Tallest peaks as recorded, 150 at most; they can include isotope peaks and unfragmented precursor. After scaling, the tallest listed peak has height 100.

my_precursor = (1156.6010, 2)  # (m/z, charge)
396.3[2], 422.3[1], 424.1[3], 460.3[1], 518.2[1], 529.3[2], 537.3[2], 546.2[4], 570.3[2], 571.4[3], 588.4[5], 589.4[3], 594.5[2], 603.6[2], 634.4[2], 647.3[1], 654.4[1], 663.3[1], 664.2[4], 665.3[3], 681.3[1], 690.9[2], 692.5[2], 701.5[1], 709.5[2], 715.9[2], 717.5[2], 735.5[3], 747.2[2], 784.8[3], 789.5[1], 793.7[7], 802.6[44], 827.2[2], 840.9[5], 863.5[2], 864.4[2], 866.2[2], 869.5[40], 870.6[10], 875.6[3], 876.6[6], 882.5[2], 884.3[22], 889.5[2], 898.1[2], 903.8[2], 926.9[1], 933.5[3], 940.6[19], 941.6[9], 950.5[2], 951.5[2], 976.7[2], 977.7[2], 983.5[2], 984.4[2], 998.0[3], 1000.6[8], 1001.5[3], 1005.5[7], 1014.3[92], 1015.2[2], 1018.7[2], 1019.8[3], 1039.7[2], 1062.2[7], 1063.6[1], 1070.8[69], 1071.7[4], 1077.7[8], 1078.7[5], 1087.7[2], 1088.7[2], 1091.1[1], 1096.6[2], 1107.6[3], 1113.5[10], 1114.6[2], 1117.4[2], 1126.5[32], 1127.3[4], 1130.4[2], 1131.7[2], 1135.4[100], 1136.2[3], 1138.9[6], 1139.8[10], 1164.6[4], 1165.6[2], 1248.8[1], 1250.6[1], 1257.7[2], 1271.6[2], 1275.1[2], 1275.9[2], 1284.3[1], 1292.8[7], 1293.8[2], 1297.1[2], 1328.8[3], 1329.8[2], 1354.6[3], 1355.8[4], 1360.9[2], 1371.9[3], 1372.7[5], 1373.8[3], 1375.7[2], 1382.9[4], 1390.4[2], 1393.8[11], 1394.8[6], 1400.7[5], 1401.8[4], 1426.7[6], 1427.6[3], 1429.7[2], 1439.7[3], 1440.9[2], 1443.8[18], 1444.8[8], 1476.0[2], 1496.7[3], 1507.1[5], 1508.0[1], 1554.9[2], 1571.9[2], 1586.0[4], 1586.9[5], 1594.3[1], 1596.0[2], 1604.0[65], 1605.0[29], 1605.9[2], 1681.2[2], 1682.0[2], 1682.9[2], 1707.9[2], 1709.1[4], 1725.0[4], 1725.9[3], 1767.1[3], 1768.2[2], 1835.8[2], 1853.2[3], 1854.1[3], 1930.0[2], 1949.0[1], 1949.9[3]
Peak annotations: 1014.3 y18^2+, 1070.8 y19^2+, 1604.0 y15, 802.6 y15^2+, 869.5 y8, 1605.0 y15 isotope, 884.3 y16^2+, 940.6 y9, 1443.8 b12, 1393.8 y13, 870.6 y8 isotope, 941.6 y9 isotope, 1444.8 b12 isotope, 1077.7 y10, 1292.8 y12, 1426.7 b12-NH3, 1394.8 y13 isotope, 588.4 y5, 1078.7 y10 isotope, 1586.9 y15-NH3, 1372.7 b11, 546.2 b4, 1586.0 y15-H2O, 1164.6 y11, 1725.0 b15, 1427.6 b12-NH3 isotope, 1725.9 b15 isotope, 1767.1 y16, 571.4 y5-NH3, 1373.8 b11 isotope, 589.4 y5 isotope, 1930.0 y17, 1707.9 b15-NH3, 1768.2 y16 isotope, 1293.8 y12 isotope, 1165.6 y11 isotope
Ranked matches:
#1 [Carbamyl]-ELPYYPLTQSHAPAIQLAEK 80%
Neutral mass: 2311.187 Da

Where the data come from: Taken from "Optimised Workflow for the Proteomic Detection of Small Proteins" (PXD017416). This one is from Bacillus subtilis subsp. subtilis str. 168. Sample conditions: strain: 168 trp+; material: cells; extract: Lys-C digest; method: LTQ Orbitrap Elite, CID. The peptide ions were fragmented by CID. Expect fragment mass errors of up to 0.5 m/z.